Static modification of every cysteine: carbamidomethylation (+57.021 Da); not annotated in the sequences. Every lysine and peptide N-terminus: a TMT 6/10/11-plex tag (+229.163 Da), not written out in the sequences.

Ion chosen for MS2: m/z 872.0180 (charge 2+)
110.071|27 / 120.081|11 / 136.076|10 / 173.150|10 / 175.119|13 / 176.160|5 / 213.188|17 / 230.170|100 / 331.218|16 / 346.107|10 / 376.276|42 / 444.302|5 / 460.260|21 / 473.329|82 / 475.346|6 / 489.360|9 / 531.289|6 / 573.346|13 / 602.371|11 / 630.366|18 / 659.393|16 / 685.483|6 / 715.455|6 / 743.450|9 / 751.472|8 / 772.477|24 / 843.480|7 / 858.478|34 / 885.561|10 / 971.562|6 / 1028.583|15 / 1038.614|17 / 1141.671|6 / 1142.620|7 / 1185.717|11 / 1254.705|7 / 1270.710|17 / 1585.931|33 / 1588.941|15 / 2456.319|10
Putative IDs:
1. TELGLDLGLEPK [confident]
Modifications: only the fixed ones
Formula: C73[13C]8H137N15[15N]2O24
Precursor error: -1.0 ppm
Explained intensity: 62%
Backbone bonds with an ion: 11 of 11
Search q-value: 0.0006
Source protein: Protein LYRIC (MTDH, Q86UE4)
Protein's organism: Homo sapiens
Residues whose order the peaks leave open: none
Interpreted peaks: 230.170 (whole tag), 331.218 (b1), 376.276 (y1), 460.260 (b2), 473.329 (y2), 573.346 (b3), 602.371 (y3), 630.366 (b4), 715.455 (y4), 743.450 (b5), 772.477 (y5), 858.478 (b6), 885.561 (y6), 971.562 (b7), 1028.583 (b8), 1141.671 (b9), 1270.710 (b10)

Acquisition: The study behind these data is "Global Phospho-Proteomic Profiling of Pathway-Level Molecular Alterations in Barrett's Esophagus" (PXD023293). Organism(s): Homo sapiens. Sample conditions: material: esophageal biopsy; multiplexed: Barrett's esophagus, paired adjacent normal and non-Barrett's control biopsies. Enzymatic digestion was performed using trypsin. The mass spectrometer used for acquisition was Q Exactive HF-X. These are deconvoluted peaks, so an ion of higher charge, the precursor included, can appear at its 1+ m/z.